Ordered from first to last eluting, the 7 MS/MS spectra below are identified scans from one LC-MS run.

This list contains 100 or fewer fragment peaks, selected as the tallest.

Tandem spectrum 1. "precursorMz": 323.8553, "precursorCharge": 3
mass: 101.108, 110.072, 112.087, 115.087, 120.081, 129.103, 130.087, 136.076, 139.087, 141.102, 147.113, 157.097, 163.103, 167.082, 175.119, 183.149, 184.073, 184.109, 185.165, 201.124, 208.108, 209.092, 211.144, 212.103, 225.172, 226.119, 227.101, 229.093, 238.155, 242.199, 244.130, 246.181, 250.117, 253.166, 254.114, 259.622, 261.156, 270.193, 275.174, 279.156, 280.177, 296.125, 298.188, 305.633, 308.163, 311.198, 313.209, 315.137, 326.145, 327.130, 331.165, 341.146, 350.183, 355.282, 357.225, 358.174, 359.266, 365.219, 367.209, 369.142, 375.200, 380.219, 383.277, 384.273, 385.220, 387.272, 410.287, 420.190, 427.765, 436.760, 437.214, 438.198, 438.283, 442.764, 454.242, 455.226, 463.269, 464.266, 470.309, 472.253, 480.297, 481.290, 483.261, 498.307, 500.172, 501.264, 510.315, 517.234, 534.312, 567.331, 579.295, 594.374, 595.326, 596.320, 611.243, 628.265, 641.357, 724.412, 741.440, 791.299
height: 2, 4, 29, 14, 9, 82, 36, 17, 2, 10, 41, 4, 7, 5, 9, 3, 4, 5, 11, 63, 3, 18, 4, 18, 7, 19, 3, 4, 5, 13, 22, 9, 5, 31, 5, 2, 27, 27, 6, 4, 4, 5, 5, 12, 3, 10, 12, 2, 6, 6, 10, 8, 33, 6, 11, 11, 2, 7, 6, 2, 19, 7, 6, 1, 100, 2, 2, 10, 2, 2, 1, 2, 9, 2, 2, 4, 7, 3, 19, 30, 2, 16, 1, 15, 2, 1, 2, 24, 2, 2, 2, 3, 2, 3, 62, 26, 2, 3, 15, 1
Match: DLRLPNNK, 0.99
Monoisotopic mass: 968.5403 Da
Explained intensity: 49%
Cleavages seen: 7 of 7
Order not fixed by the main ion series: none
Matched peaks: 101.108 [immonium K] | 112.087 [immonium R-NH3] | 129.103 [y1-H2O] | 130.087 [y1-NH3] | 147.113 [y1] | 184.109 [b3-H2O++] | 201.124 [a2] | 244.130 [y2-NH3] | 261.156 [y2] | 326.145 [int PNN] | 357.225 [a3] | 358.174 [y3-NH3] | 367.209 [b3-H2O] | 375.200 [y3] | 383.277 [int LRL] | 385.220 [b3] | 427.765 [y7++] | 454.242 [y4-H2O] | 455.226 [y4-NH3] | 470.309 [a4] | 472.253 [y4] | 480.297 [b4-H2O] | 481.290 [int RLPN] | 498.307 [b4] | 724.412 [y6-NH3] | 741.440 [y6]

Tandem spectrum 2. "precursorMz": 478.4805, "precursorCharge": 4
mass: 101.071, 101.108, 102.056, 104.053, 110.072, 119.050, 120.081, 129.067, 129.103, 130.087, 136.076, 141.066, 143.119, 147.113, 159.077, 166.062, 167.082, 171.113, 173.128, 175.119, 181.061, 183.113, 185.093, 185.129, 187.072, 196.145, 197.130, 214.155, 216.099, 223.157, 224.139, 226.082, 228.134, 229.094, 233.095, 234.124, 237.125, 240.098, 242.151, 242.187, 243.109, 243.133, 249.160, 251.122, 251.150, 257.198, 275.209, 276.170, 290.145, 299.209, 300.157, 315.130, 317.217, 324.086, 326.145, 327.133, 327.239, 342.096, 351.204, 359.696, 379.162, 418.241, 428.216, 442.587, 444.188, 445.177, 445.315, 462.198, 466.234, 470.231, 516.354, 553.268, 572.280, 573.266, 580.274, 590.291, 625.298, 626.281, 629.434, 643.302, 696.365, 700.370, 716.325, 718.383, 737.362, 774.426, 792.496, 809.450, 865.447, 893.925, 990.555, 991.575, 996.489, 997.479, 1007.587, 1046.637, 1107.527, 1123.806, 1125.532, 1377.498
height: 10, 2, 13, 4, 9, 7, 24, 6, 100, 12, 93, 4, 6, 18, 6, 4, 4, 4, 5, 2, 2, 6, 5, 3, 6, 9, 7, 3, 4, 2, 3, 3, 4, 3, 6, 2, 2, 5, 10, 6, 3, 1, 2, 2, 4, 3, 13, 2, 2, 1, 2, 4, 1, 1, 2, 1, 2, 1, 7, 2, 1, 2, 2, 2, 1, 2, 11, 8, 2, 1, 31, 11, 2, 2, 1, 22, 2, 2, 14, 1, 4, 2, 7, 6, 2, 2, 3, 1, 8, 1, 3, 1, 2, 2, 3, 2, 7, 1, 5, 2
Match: LNNEDSIEMFKGDRDK, 0.99
Monoisotopic mass: 1909.8840 Da
Explained intensity: 35%
Cleavages seen: 8 of 15
Order not fixed by the main ion series: L1-N2, N3-I7, G12-D13, R14-D15
Matched peaks: 101.108 [immonium K] | 102.056 [immonium E] | 104.053 [immonium M] | 120.081 [immonium F] | 129.103 [y1-H2O] | 130.087 [y1-NH3] | 147.113 [y1] | 228.134 [b2] | 359.696 [y6++] | 418.241 [y3] | 572.280 [y5-H2O] | 573.266 [y5-NH3] | 590.291 [y5] | 700.370 [y6-H2O] | 718.383 [y6] | 865.447 [y7] | 996.489 [y8] | 1107.527 [y9-H2O] | 1125.532 [y9]
Likely co-fragmented peptide: LGEQNTYIAGLKK, 3+, precursor 478.94. Ions: 171.113 [b2] | 275.209 [y2] | 300.157 [b3] | 428.216 [b4] | 445.315 [y4] | 516.354 [y5] | 629.434 [y6] | 643.302 [b6] | 792.496 [y7] | 1007.587 [y9]

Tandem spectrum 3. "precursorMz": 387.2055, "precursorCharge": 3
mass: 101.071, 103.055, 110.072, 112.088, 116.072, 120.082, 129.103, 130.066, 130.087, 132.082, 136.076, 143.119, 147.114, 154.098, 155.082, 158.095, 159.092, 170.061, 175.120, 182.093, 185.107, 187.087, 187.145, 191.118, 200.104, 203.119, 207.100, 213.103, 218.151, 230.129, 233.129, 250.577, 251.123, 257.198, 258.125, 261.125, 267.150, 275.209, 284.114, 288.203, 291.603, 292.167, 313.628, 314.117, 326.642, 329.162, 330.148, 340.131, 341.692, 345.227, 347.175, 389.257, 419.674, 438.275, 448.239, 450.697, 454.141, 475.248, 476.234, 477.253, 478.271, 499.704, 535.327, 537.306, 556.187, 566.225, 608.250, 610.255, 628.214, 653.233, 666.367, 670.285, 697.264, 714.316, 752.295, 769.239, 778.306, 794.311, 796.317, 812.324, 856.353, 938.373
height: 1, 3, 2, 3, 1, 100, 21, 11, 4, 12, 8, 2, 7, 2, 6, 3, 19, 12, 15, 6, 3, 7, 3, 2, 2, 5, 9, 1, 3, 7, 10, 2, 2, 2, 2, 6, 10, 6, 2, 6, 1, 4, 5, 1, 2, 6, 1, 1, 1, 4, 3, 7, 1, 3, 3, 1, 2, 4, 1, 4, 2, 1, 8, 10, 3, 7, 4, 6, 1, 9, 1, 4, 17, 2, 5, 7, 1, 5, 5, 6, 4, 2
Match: QAFFMPYKK, 0.99
Monoisotopic mass: 1158.5896 Da
Explained intensity: 37%
Cleavages seen: 7 of 8
Order not fixed by the main ion series: Q1-A2
Matched peaks: 101.071 [a1] | 120.082 [immonium F] | 129.103 [y1-H2O] | 130.087 [y1-NH3] | 136.076 [immonium Y] | 147.114 [y1] | 182.093 [b2-H2O] | 200.104 [b2] | 257.198 [y2-H2O] | 275.209 [y2] | 329.162 [b3-H2O] | 330.148 [b3-NH3] | 347.175 [b3] | 438.275 [y3] | 476.234 [b4-H2O] | 535.327 [y4] | 666.367 [y5]

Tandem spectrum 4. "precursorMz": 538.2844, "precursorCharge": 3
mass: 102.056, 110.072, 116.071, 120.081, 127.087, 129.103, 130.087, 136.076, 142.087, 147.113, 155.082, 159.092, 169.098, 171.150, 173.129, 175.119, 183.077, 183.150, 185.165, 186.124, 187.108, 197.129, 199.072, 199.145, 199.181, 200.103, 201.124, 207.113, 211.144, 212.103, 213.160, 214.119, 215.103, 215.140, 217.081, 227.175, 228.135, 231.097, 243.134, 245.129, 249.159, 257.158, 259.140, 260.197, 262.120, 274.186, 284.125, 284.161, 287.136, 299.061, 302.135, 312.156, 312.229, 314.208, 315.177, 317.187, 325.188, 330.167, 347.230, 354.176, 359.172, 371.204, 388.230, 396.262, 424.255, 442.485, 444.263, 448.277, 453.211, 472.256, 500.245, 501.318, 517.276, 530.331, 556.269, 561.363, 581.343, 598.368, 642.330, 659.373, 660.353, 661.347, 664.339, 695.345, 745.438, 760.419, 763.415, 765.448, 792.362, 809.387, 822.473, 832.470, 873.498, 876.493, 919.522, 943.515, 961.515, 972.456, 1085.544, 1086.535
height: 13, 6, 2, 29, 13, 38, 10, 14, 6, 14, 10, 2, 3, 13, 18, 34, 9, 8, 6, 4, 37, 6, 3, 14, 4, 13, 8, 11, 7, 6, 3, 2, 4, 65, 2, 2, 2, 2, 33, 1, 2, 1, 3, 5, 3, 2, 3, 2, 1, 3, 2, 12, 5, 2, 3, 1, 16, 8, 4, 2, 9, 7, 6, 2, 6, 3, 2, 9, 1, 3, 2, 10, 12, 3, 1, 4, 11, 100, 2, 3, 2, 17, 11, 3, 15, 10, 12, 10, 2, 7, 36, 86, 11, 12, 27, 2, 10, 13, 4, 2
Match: DVSLILYNNKYDR, 0.90
Monoisotopic mass: 1611.8257 Da
Explained intensity: 12%
Cleavages seen: 8 of 12
Order not fixed by the main ion series: D1-V2, N9-K10, Y11-D12
Matched peaks: 136.076 [immonium Y] | 175.119 [y1] | 187.108 [a2] | 215.103 [b2] | 284.125 [b3-H2O] | 302.135 [b3] | 453.211 [y3] | 695.345 [y5] | 792.362 [y6-NH3] | 809.387 [y6] | 972.456 [y7] | 1085.544 [y8]
Likely co-fragmented peptide: LESFPLNVR, 2+, precursor 537.80. Ions: 243.134 [b2] | 274.186 [y2] | 330.167 [b3] | 388.230 [y3] | 501.318 [y4] | 598.368 [y5] | 745.438 [y6] | 832.470 [y7] | 961.515 [y8]

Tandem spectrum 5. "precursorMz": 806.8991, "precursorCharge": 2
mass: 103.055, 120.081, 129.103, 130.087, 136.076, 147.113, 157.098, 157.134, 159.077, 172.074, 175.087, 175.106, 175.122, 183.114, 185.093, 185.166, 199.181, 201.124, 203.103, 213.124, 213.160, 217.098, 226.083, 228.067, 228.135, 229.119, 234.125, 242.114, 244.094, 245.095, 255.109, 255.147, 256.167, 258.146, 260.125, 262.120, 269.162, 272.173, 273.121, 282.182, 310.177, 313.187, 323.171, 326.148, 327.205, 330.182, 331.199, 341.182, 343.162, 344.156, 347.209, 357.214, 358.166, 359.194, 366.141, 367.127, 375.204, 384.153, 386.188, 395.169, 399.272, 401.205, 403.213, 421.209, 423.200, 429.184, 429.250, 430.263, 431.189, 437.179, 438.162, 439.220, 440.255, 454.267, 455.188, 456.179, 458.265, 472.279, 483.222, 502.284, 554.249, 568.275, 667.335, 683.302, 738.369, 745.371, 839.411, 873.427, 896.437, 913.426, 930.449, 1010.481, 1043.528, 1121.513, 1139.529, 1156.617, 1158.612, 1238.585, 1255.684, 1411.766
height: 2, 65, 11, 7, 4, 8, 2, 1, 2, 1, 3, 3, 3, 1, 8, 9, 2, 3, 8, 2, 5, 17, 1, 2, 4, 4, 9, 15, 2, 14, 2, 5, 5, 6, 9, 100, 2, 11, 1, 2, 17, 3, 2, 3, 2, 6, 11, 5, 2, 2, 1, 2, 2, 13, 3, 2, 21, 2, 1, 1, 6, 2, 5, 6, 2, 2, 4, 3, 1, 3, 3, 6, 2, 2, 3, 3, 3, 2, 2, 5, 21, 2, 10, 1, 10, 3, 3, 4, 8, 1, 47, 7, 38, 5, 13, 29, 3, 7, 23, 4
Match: FNLVENGTAIDEYK, 0.99
Monoisotopic mass: 1611.7781 Da
Explained intensity: 51%
Cleavages seen: 12 of 13
Order not fixed by the main ion series: F1-N2
Matched peaks: 120.081 [immonium F] | 129.103 [y1-H2O] | 130.087 [y1-NH3] | 136.076 [immonium Y] | 147.113 [y1] | 159.077 [int GT] | 185.166 [int LV-CO] | 201.124 [int VE-CO] | 213.160 [int LV] | 226.083 [int EN-H2O] | 228.135 [int NL] | 229.119 [int VE] | 234.125 [a2] | 244.094 [int EN] | 245.095 [b2-NH3] | 255.109 [int NGT-H2O] | 262.120 [b2] | 273.121 [int NGT] | 310.177 [y2] | 327.205 [int NLV] | 343.162 [int VEN] | 344.156 [int NGTA] | 347.209 [a3] | 375.204 [b3] | 401.205 [int TAID] | 421.209 [y3-H2O] | 439.220 [y3] | 554.249 [y4] | 667.335 [y5] | 738.369 [y6] | 839.411 [y7] | 896.437 [y8] | 1010.481 [y9] | 1121.513 [y10-H2O] | 1139.529 [y10] | 1238.585 [y11]
Likely co-fragmented peptide: TTGVVILGQNEVMPR, 2+, precursor 807.44. Ions: 203.103 [b2] | 260.125 [b3] | 272.173 [y2] | 359.194 [b4] | 403.213 [y3] | 458.265 [b5] | 502.284 [y4] | 745.371 [y6] | 873.427 [y7] | 930.449 [y8] | 1043.528 [y9] | 1156.617 [y10] | 1255.684 [y11]

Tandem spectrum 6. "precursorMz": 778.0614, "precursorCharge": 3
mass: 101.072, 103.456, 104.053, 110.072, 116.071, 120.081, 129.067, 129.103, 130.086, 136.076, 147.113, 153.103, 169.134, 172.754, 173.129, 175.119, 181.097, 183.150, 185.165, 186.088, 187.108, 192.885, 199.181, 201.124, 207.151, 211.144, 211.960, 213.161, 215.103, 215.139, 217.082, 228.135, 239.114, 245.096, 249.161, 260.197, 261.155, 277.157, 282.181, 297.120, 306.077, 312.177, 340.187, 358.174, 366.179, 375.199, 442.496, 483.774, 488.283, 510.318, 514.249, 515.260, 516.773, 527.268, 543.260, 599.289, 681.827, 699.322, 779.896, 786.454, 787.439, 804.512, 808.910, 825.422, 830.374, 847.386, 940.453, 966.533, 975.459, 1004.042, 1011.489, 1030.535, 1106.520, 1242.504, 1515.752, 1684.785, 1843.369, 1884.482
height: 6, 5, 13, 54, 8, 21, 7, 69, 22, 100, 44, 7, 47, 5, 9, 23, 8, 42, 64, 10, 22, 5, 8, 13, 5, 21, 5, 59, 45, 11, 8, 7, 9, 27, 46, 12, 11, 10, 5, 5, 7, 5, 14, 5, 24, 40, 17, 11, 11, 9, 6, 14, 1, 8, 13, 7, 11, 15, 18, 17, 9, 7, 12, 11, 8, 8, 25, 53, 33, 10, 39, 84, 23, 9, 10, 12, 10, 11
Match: YLGGAHTFQMPVPM[Oxidation]ANIINGGK, 0.90
Monoisotopic mass: 2331.1504 Da
Explained intensity: 47%
Cleavages seen: 10 of 21
Order not fixed by the main ion series: Y1-L2, G3-H6, T7-Q9, P11-V12, P13-M14, A15-I17
Matched peaks: 101.072 [immonium Q] | 104.053 [immonium M] | 110.072 [immonium H] | 120.081 [immonium F] | 129.103 [y1-H2O] | 130.086 [y1-NH3] | 136.076 [immonium Y] | 147.113 [y1] | 186.088 [int GGA] | 187.108 [y2-NH3] | 228.135 [int LGG] | 249.161 [a2] | 261.155 [y3] | 277.157 [b2] | 358.174 [y4-NH3] | 375.199 [y4] | 488.283 [y5] | 543.260 [int PM[Oxidation]ANI] | 599.289 [b6] | 786.454 [y8] | 966.533 [y10-CH4SO] | 975.459 [b9] | 1030.535 [y10] | 1106.520 [b10]

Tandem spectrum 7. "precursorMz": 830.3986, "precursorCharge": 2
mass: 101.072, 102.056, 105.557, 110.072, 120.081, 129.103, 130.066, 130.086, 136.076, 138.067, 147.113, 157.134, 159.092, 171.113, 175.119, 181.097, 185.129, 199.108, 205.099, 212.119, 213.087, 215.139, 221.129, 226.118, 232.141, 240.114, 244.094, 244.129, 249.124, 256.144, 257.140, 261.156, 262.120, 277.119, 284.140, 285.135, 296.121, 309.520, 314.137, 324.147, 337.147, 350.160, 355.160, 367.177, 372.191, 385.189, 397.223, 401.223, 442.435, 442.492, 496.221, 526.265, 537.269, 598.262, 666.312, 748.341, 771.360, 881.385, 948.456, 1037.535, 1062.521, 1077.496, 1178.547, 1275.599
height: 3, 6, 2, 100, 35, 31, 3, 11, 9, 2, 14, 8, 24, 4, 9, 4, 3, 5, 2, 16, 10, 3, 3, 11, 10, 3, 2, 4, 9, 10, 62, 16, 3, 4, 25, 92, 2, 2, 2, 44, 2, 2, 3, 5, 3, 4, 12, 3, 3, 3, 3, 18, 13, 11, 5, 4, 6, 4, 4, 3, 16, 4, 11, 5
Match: HFTPDPWLEFENK, 0.99
Monoisotopic mass: 1658.7729 Da
Explained intensity: 75%
Cleavages seen: 7 of 12
Order not fixed by the main ion series: H1-F2, T3-D5, P6-W7, F10-E11
Matched peaks: 102.056 [immonium E] | 110.072 [immonium H] | 120.081 [immonium F] | 129.103 [y1-H2O] | 130.086 [y1-NH3] | 147.113 [y1] | 159.092 [immonium W] | 171.113 [int TP-CO] | 181.097 [int TP-H2O] | 199.108 [int TP] | 213.087 [int PD] | 221.129 [int FT-CO] | 244.094 [int EN] | 244.129 [y2-NH3] | 249.124 [int FT] | 256.144 [int PW-CO] | 257.140 [a2] | 261.156 [y2] | 277.119 [int EF] | 284.140 [int PW] | 285.135 [b2] | 314.137 [int TPD] | 372.191 [y3-H2O] | 397.223 [int PWL] | 496.221 [int PDPW] | 526.265 [int PWLE] | 537.269 [y4] | 598.262 [b5] | 666.312 [y5] | 748.341 [b12-H2O++] | 881.385 [b7] | 948.456 [y7-NH3] | 1062.521 [y8]

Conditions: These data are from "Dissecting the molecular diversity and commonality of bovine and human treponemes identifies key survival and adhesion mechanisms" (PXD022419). Experimental condition: material: cell pellet. Proteins were digested with trypsin. Data acquired on Q Exactive.